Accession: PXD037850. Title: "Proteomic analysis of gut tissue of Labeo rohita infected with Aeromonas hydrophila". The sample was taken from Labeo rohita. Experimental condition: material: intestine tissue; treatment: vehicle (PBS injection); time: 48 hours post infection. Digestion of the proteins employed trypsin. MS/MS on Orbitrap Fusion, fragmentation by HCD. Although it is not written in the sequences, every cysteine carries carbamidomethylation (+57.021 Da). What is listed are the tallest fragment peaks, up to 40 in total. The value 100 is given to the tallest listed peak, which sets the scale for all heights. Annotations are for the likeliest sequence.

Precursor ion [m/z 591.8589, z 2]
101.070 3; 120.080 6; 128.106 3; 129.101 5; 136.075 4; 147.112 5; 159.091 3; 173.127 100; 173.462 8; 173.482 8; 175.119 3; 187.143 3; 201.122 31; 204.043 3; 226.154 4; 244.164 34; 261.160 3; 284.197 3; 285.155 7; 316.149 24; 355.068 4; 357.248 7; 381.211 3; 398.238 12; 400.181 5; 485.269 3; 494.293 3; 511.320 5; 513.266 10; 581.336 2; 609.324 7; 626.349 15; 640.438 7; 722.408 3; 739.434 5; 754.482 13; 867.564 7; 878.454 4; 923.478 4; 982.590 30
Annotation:
- y_1+, 147.11
- y_2+, 244.16
- y_3+, 357.25
- y_6+, 640.44
- y_7+, 754.48
- y_8+, 867.56
- y_9+, 982.59
- b_2+, 201.12
- b_3+, 316.15
- y_1-H2O+, 129.10
- y_2-H2O+, 226.15
- a_2+, 173.13
- internal GLL, 284.20
- internal ING, 285.16
- internal INGL, 398.24
- internal DING, 400.18
Candidates:
- TVDINGLLIPK | 99%
Molecular formula: C54H95N13O16; Calculated monoisotopic mass: 1181.7020 Da; Mass error: +1.1 ppm; Matched intensity: 72%; Backbone bonds with an ion: 7 of 10; Neutral mass: 1181.703 Da; Order not shown by the fragments: T1-V2, G6-L8